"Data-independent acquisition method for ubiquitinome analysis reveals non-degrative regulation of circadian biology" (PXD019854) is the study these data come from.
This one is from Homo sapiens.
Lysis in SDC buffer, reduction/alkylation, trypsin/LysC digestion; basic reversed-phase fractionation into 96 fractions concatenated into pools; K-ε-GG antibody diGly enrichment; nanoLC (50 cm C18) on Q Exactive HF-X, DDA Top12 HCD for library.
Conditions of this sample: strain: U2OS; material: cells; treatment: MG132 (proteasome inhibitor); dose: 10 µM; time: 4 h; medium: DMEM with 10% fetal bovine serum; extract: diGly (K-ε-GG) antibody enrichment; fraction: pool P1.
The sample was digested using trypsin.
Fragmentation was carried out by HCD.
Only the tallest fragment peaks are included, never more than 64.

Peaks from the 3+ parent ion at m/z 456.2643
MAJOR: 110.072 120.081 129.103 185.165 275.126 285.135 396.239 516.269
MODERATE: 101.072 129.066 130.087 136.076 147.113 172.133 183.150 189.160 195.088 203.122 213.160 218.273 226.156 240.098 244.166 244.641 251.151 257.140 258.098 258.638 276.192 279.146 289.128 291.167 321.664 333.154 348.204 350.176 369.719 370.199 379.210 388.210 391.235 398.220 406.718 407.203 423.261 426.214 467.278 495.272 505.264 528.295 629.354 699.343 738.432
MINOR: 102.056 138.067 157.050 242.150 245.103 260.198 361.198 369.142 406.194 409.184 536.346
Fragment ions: 101.072: imm Q; 110.072: imm H; 120.081: imm F; 129.103: y1-H2O; 130.087: y1-NH3; 138.067: b2++; 147.113: y1; 226.156: y2-H2O; 244.166: y2; 258.638: b4++; 275.126: b2; 348.204: internal PIH; 369.719: y6++; 370.199: b3-H2O; 379.210: internal HLQ; 388.210: b3; 391.235: y3; 398.220: internal IHF; 495.272: internal PIHF; 516.269: b4; 528.295: y4; 629.354: b5; 738.432: y6
First choice: HHLQIPIHFPK (prob. 0.99)
Modifications: none; Molecular formula: C66H99N19O13; Theoretical neutral mass: 1365.7670 Da; Mass error: +3.0 ppm; Backbone bonds with an ion: 8 of 10; From protein: Glutathione S-transferase kappa 1 (GSTK1, Q9Y2Q3); Neutral mass: 1365.771 Da; Order taken from the database: P6-I7